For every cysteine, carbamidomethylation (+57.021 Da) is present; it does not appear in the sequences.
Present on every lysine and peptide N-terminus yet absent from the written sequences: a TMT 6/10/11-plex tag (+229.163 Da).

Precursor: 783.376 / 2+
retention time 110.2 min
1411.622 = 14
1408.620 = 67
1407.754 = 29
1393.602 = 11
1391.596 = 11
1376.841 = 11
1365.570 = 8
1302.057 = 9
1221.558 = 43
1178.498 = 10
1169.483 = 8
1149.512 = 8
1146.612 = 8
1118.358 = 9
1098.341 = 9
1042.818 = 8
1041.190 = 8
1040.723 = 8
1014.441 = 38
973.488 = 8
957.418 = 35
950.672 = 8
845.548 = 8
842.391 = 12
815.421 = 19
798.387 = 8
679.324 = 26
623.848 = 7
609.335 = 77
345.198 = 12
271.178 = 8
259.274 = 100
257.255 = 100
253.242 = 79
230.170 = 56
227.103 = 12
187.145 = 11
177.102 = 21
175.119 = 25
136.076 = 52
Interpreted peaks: 175.119: y(1) | 609.335: y(5) | 1221.558: y(10) | 345.198: b(1) | 679.324: b(4) | 842.391: b(5) | 957.418: b(6) | 1014.441: b(7) | 271.178: y(2)-NH3 | 136.076: immonium Y | 230.170: cleaved tag
Top candidate: DGYNYDGYTLR, high, 99%
PTMs: only the fixed ones
Molecular formula: C67[13C]4H101N16[15N]O23
Calculated mass: 1564.7361 Da
Matched intensity: 38%

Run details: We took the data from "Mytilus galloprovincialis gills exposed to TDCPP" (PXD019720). Sample from Mytilus galloprovincialis. Sample conditions: run type: fraction series; material: gills; mixed conditions: control, solvent control (acetone) and TDCPP 10 µg/L at 7 and 28 days; extract: high pH reversed-phase peptide fraction; fraction: fraction 5. Enzymatic digestion was performed using trypsin. Acquired on LTQ Orbitrap Elite.